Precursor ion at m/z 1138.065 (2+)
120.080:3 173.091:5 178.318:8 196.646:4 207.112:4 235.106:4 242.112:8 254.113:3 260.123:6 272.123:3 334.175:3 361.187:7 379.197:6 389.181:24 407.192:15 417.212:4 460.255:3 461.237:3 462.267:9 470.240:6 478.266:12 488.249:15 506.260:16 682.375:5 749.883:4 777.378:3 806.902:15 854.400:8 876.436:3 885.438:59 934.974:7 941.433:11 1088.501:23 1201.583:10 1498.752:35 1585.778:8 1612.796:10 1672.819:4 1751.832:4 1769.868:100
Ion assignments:
120.080: imm. F
173.091: b2
207.112: internal SF-CO
235.106: internal SF
242.112: b3-H2O
254.113: internal PSS-H2O
260.123: b3
272.123: internal PSS
334.175: internal SFV
379.197: a4
389.181: b4-H2O
407.192: b4
462.267: y4
478.266: a5
488.249: b5-H2O
506.260: b5
749.883: y14²⁺
777.378: b8
854.400: y8
876.436: y17-H2O²⁺
885.438: y17²⁺
934.974: y18²⁺
941.433: y9
1088.501: y10
1201.583: y11
1498.752: y14
1585.778: y15
1672.819: y16
1769.868: y17
Leading candidate: TASFVPSSPSLIFSGGYDSTVR (99%)
Mods: none
Calculated mass: 2274.1168 Da
Explained intensity: 86%
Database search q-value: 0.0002
Neutral mass: 2274.115 Da
Order taken from the database: T1-A2, P9-L11, G15-D18, S19-R22

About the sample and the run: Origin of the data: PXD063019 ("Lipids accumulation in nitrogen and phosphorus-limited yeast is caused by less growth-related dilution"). The study's record names Yarrowia lipolytica and Rhodotorula toruloides. Recorded for this sample: strain: IFO0880; material: cells; method: label-free data-dependent acquisition, Orbitrap Fusion Lumos. Peptides were generated by digestion with trypsin. The fragmentation method was HCD.